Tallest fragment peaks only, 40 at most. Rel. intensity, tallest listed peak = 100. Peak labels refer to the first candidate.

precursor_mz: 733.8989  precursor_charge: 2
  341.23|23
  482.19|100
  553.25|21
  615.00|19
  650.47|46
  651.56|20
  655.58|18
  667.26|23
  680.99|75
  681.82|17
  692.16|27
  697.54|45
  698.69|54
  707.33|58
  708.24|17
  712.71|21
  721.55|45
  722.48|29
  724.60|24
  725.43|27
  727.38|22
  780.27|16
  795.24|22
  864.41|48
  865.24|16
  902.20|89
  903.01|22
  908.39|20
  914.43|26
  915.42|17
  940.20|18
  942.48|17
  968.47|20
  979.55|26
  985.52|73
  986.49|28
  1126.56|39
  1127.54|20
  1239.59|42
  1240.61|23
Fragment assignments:
482.19,y4
553.25,y5 +A
795.24,y7 +EI
908.39,y8 +L
979.55,y9 +A
1126.56,y10 +F
1239.59,y11 +L
341.23,b3 +NIL
914.43,b8
985.52,b9 +A
968.47,b9-NH3
915.42,b8 13C
986.49,b9 13C
1127.54,y10 13C
1240.61,y11 13C
Likeliest peptide: NILFALEIAGYDK (prob. 99%)
Modifications: none
Precursor mass error: +1.1 ppm
Share of listed intensity explained: 38%
Precursor neutral mass: 1465.783 Da

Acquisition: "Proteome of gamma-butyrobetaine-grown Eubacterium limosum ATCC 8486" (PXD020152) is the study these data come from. The analysed material came from Eubacterium limosum. Enzyme used for proteolysis: trypsin. Recorded on Orbitrap Fusion. Fragment m/z values are accurate only to about 0.5.